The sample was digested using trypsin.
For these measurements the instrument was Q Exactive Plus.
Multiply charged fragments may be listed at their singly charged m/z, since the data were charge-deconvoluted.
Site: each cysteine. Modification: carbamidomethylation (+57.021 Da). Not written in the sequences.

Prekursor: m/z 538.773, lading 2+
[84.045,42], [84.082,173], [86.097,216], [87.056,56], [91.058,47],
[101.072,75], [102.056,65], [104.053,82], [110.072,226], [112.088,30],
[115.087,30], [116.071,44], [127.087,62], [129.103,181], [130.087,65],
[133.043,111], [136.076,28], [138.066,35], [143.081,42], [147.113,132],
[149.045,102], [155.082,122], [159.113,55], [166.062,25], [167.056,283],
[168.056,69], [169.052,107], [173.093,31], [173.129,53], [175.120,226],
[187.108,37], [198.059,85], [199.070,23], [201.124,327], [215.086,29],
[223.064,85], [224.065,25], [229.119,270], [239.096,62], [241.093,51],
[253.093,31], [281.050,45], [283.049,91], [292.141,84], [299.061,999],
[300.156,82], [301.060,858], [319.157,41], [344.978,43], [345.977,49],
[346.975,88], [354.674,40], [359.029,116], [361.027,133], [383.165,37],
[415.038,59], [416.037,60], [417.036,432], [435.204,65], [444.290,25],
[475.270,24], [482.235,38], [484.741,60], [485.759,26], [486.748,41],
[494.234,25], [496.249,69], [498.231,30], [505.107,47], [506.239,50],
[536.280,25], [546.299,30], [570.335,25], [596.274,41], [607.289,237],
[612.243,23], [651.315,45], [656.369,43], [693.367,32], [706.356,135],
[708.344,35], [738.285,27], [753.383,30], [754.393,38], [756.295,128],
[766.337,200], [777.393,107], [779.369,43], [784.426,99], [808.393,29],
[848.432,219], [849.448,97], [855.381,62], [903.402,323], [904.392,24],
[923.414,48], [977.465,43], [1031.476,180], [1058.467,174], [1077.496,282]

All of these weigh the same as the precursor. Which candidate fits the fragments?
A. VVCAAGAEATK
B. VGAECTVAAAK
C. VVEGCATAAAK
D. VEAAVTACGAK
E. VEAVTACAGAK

Option D.

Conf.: near certain
Interpreted peaks: Imm-E-H2O = 84.045; Imm-K-NH3 = 84.082; Imm-E = 102.056; y1-H2O = 129.103; y1-NH3 = 130.087; Imm-C(cam) = 133.043; y1 = 147.113; a2 = 201.124; b2 = 229.119; b3 = 300.156; y4 = 435.204; y5 = 506.239; y6 = 607.289; y7 = 706.356; y8 = 777.393; y9 = 848.432; y10 = 977.465